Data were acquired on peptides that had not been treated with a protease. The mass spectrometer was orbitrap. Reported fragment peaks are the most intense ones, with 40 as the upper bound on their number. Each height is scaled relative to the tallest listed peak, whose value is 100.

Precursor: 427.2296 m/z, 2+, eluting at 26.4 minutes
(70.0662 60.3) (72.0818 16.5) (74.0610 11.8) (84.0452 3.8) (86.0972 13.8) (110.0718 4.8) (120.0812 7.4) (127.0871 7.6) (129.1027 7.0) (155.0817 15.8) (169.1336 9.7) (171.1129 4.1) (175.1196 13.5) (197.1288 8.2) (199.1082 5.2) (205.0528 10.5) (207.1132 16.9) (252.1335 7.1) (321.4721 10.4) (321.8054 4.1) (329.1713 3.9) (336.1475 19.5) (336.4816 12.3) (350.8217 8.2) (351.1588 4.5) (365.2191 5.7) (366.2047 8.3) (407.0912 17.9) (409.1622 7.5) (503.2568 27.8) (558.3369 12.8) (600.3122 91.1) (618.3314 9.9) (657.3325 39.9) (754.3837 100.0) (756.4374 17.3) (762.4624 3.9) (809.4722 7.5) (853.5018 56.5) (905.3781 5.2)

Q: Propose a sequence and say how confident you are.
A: VPGPPGSSR
Certainty: 98%

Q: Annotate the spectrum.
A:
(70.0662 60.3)[immonium P] (72.0818 16.5)[immonium V] (74.0610 11.8)[none] (84.0452 3.8)[none] (86.0972 13.8)[none] (110.0718 4.8)[none] (120.0812 7.4)[none] (127.0871 7.6)[internal-PG-CO] (129.1027 7.0)[none] (155.0817 15.8)[internal-PG] (169.1336 9.7)[a2] (171.1129 4.1)[none] (175.1196 13.5)[y1] (197.1288 8.2)[b2] (199.1082 5.2)[none] (205.0528 10.5)[none] (207.1132 16.9)[none] (252.1335 7.1)[y5++] (321.4721 10.4)[none] (321.8054 4.1)[none] (329.1713 3.9)[y7++] (336.1475 19.5)[none] (336.4816 12.3)[none] (350.8217 8.2)[none] (351.1588 4.5)[none] (365.2191 5.7)[none] (366.2047 8.3)[none] (407.0912 17.9)[none] (409.1622 7.5)[none] (503.2568 27.8)[y5] (558.3369 12.8)[none] (600.3122 91.1)[y6] (618.3314 9.9)[none] (657.3325 39.9)[y7] (754.3837 100.0)[y8] (756.4374 17.3)[none] (762.4624 3.9)[none] (809.4722 7.5)[none] (853.5018 56.5)[none] (905.3781 5.2)[none]